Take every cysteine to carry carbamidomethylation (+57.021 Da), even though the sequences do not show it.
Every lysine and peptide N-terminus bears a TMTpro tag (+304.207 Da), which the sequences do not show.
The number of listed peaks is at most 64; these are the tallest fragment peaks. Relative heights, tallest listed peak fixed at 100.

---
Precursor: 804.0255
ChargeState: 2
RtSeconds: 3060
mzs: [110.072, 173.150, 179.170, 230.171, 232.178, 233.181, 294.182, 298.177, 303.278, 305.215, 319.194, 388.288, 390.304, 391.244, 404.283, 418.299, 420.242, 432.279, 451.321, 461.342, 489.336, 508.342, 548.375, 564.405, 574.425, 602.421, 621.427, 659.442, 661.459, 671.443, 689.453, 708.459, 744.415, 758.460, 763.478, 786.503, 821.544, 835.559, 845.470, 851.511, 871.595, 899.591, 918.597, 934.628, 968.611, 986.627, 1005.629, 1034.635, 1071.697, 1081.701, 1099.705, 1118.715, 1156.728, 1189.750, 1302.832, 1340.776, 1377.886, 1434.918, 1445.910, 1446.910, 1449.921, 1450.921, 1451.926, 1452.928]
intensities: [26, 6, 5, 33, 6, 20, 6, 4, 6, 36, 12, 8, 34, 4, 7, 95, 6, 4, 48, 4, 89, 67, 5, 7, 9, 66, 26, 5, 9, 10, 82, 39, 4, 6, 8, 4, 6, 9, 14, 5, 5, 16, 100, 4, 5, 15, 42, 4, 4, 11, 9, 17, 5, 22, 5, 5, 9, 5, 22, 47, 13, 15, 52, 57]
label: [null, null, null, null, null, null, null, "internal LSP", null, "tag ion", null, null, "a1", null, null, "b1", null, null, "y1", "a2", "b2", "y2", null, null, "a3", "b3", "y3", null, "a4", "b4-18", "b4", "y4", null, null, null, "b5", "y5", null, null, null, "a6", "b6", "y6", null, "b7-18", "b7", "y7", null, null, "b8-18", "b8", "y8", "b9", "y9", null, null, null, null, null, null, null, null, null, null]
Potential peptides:
#1 LALSPLSLGK - 0.99
PTMs: only the fixed ones
Elemental formula: C62[13C]14H133N13[15N]4O19
Precursor error: +3.1 ppm
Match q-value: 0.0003
Species: Homo sapiens

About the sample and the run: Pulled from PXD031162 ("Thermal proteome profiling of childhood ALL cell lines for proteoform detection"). Source species: Homo sapiens. The sample: material: cells; health: childhood B cell precursor acute lymphoblastic leukemia; extract: soluble protein after heat treatment; fraction: 57. The peptides come from proteins digested with trypsin. The peptide ions were fragmented by HCD; the mass spectrometer was Q Exactive HF.